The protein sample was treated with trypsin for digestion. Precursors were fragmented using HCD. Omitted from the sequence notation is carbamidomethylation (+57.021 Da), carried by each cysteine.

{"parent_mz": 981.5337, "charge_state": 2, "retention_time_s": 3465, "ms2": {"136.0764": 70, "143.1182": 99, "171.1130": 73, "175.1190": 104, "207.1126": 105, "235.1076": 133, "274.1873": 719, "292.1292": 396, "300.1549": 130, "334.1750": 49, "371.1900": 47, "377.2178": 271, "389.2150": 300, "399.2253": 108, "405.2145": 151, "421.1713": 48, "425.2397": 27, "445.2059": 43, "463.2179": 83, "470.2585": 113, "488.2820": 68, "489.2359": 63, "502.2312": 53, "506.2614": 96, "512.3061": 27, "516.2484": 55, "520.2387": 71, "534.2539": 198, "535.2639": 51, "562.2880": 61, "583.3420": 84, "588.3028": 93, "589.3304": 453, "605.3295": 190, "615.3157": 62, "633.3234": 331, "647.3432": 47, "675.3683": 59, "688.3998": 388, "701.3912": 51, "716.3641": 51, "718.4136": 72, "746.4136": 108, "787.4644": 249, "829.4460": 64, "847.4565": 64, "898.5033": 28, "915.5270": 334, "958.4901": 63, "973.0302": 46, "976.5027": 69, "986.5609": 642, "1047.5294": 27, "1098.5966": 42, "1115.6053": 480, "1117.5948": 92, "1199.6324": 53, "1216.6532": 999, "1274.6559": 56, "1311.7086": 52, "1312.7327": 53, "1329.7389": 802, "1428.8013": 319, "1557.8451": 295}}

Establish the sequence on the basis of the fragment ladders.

The neutral mass calculated from the precursor m/z 981.5337 and charge 2+ is 1961.053 Da.

y ions: C-terminus first, starting mass water plus a proton (19.018):
y1 175.1190: +156.1012 = R
y2 274.1873: +99.0683 = V
y3 389.2150: +115.0277 = D
y4 488.2820: +99.0670 = V
y5 589.3304: +101.0484 = T
y6 688.3998: +99.0694 = V
y7 787.4644: +99.0646 = V
y8 915.5270: +128.0626 = Q
y9 986.5609: +71.0339 = A
y10 1115.6053: +129.0444 = E
y11 1216.6532: +101.0479 = T
y12 1329.7389: +113.0857 = L/I
y13 1428.8013: +99.0624 = V
y14 1557.8451: +129.0438 = E
What remains between the final y ion and the whole peptide (MH+)? 404.22 = residues not identified by this step

b ions, from the N-terminus, starting at a proton (1.007):
b2 235.1076: +234.1003 = possibly A + Y, or F + S, or H + P (order not shown)
b3 292.1292: +57.0216 = G
b4 405.2145: +113.0853 = L/I
b5 534.2539: +129.0394 = E
b6 633.3234: +99.0695 = V
b7 746.4136: +113.0902 = L/I
b8 847.4565: +101.0429 = T
b9 976.5027: +129.0462 = E
b10 1047.5294: +71.0267 = A
b12 1274.6559: +227.1265 = possibly A + R, or L/I + N, or Q + V (order not shown)

The steps fix <gap 234.1003>GLEVLTEAQVVTVDVR, where a mass stands for residues that they leave open. Each L may be isoleucine.

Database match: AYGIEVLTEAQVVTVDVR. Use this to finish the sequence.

234.1003 = AY (calculated 234.100)
Its calculated mass is 1961.047 Da, and the precursor gives 1961.053.

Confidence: almost certain
Peak annotations:
- 136.0764: imm Y
- 143.1182: int. GI-CO
- 171.1130: int. GI
- 175.1190: y1
- 207.1126: a2
- 235.1076: b2
- 274.1873: y2
- 292.1292: b3
- 300.1549: int. GIE
- 334.1750: int. YGI
- 377.2178: a4
- 389.2150: y3
- 399.2253: int. GIEV
- 405.2145: b4
- 463.2179: int. YGIE
- 488.2820: y4
- 506.2614: a5
- 516.2484: b5-H2O
- 534.2539: b5
- 589.3304: y5
- 605.3295: a6
- 615.3157: b6-H2O
- 633.3234: b6
- 688.3998: y6
- 718.4136: a7
- 746.4136: b7
- 787.4644: y7
- 829.4460: b8-H2O
- 847.4565: b8
- 898.5033: y8-NH3
- 915.5270: y8
- 958.4901: b9-H2O
- 976.5027: b9
- 986.5609: y9
- 1047.5294: b10
- 1115.6053: y10
- 1199.6324: y11-NH3
- 1216.6532: y11
- 1274.6559: b12
- 1329.7389: y12
- 1428.8013: y13
- 1557.8451: y14